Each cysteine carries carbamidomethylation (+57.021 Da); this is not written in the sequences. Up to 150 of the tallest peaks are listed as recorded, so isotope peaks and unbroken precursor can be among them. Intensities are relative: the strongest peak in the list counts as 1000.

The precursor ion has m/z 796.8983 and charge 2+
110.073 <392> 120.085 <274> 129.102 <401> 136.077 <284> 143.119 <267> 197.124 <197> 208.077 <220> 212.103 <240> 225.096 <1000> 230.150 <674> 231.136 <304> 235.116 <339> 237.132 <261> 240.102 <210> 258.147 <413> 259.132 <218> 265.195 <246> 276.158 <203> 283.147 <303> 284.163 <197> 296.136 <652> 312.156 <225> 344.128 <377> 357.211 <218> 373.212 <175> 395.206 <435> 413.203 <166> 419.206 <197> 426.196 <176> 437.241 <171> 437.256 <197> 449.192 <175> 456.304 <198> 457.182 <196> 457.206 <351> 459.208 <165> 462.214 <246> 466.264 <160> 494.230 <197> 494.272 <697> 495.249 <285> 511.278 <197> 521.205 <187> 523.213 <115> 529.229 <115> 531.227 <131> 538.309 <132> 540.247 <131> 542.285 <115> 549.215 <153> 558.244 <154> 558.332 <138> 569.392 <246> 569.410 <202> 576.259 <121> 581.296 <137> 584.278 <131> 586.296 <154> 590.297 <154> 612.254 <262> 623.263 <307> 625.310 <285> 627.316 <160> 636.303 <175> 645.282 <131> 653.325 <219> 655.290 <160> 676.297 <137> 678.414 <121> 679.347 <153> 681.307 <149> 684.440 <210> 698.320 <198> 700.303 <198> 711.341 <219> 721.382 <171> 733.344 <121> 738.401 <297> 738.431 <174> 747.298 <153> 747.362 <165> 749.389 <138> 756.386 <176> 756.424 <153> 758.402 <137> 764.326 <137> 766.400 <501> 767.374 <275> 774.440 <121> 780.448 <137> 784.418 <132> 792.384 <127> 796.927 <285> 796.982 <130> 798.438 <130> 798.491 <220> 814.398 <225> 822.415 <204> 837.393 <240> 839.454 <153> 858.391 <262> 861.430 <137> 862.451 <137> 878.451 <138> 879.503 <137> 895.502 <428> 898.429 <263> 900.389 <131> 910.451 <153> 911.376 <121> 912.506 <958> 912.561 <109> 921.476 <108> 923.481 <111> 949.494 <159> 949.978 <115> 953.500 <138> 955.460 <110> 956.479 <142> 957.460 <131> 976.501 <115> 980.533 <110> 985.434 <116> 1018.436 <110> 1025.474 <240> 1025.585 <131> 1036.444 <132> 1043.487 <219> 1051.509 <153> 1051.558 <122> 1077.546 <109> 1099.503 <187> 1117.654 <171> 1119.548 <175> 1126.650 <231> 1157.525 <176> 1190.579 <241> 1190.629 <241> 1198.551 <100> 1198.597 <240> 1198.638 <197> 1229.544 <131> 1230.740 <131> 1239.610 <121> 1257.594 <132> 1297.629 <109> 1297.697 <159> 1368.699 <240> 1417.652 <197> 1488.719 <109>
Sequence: SHAVFTITIESMEK
Match probability: 99%
Alternatives: n/a
Mods: none; Molecular formula: C70H113N17O23S; Cleavages seen: 7 of 13; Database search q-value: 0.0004; Taxon: Mus musculus; Residues whose order the peaks leave open: S1-H2, F5-I7, T8-I9, S11-M12, E13-K14
Peak labels: 276.158 -> y2 +EK | 494.230 -> y4 +SM | 623.263 -> y5 +E | 837.393 -> y7 +TI | 419.206 -> y7^2+ | 1198.597 -> y10 +FTI | 1368.699 -> y12 +AV | 225.096 -> b2 +SH | 296.136 -> b3 +A | 395.206 -> b4 +V | 129.102 -> y1-H2O | 258.147 -> y2-H2O | 259.132 -> y2-NH3 | 1488.719 -> y13-NH3 | 625.310 -> b6-H2O | 738.401 -> b7-H2O | 839.454 -> b8-H2O | 110.073 -> imm H

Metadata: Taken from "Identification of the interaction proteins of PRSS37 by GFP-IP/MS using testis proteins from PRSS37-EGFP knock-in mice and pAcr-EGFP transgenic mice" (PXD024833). The sample was sourced from Mus musculus. The sample: material: testis; genotype: PRSS37-EGFP knock-in heterozygous; extract: anti-GFP immunoprecipitation. The peptides come from proteins digested with trypsin. Instrument of acquisition: TripleTOF 5600.